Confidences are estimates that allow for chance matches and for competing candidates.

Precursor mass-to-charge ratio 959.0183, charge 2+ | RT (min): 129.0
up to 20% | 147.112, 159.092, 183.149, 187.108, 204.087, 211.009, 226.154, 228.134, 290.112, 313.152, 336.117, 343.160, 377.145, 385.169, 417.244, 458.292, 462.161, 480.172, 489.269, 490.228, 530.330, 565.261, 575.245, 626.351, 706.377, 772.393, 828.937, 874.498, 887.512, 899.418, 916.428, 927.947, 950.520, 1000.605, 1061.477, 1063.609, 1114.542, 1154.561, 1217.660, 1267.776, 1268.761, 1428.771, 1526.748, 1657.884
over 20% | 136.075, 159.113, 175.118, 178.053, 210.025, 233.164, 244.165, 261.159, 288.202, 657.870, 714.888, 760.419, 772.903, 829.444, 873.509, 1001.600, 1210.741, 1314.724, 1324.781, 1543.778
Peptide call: FLIDNPSEKITEIELR [99%]
Modifications: none; Elemental formula: C86H141N21O28; Calculated monoisotopic mass: 1916.0255 Da; Explained intensity: 45%; Cleavages seen: 12 of 15; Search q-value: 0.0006; From protein: Cleavage and polyadenylation specificity factor subunit 2 (CPSF2, Q9P2I0); Species: Homo sapiens; Observed mass: 1916.022 Da; Residues whose order the peaks leave open: F1-L2, S7-E8, T11-E12
Marked peaks: 175.118 y1, 233.164 a2, 261.159 b2, 288.202 y2, 343.160 int IDN, 417.244 y3, 489.269 b4, 530.330 y4, 657.870 y11^2, 706.377 y12-NH3^2, 714.888 y12^2, 760.419 y6, 772.393 y13^2, 828.937 y14^2, 829.444 y14^2 M+1, 873.509 y7, 899.418 b8-NH3, 916.428 b8, 950.520 precursor-NH3^2, 1001.600 y8, 1217.660 y10, 1314.724 y11, 1428.771 y12, 1526.748 y13-NH3, 1543.778 y13
Probably co-isolated: GSYGDLGGPIITTQVTIPK [z=2] - 147.112 y1, 244.165 y2, 480.172 b5, 887.512 y8, 1000.605 y9, 1210.741 y11, 1324.781 y13

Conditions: Species listed for the study: Homo sapiens and Mus musculus. The protease used was trypsin. The instrument used was Q Exactive.